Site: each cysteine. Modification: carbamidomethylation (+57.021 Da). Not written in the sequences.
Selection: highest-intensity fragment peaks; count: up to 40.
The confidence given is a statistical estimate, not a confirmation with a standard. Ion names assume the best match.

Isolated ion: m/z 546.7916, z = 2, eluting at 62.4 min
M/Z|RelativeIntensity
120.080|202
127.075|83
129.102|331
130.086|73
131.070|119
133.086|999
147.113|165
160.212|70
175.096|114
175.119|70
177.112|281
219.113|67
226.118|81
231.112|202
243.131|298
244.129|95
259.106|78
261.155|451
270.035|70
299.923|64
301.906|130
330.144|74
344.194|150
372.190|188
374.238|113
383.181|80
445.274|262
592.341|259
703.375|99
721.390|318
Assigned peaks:
- 147.11: y1 +K
- 261.16: y2 +N
- 374.24: y3 +L
- 445.27: y4 +A
- 592.34: y5 +F
- 721.39: y6 +E
- 259.11: b2 +[Gln->pyro-Glu]-QF
- 372.19: b3 +I
- 129.10: y1-H2O
- 130.09: y1-NH3
- 244.13: y2-NH3
- 703.38: y6-H2O
- 231.11: a2
- 344.19: a3
- 219.11: internal FA
- 243.13: internal IE
- 120.08: imm. F
Candidates:
1) [Gln->pyro-Glu]-QFIEFALNK 99%
Chemical formula: C53H77N11O14; Monoisotopic mass: 1091.5651 Da; Error: +3.2 ppm; Matched intensity: 60%; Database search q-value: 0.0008; Measured neutral mass: 1091.569 Da

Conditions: The protease here was trypsin. MS/MS on Q Exactive, fragmentation by HCD.